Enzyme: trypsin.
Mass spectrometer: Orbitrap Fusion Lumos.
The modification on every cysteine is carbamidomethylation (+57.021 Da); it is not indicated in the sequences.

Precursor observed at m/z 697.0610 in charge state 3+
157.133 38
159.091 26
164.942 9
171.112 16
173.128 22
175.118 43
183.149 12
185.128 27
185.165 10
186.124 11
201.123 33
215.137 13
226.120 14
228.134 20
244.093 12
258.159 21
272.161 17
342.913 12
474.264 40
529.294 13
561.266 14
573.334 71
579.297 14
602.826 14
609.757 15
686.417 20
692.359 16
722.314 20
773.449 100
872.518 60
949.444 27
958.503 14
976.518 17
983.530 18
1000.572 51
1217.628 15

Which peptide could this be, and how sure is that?
ALSSGYILNGLQVSIVGLER
Chance of being right: 99%

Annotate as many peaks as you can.
175.12 is y_1, 474.26 is y_4, 573.33 is y_5, 686.42 is y_6, 773.45 is y_7, 872.52 is y_8, 1000.57 is y_9, 185.13 is b_2, 272.16 is b_3, 692.36 is b_7, 561.27 is b_6-H2O, 958.50 is b_10-H2O, 157.13 is a_2, 171.11 is int GL, 173.13 is int LS-CO, 201.12 is int LS, 228.13 is int LN

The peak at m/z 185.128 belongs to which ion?
m/z 185.128 is due to b_2, that is, the first 2 residues (AL), charge 1+.

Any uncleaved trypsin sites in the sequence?
No site was missed.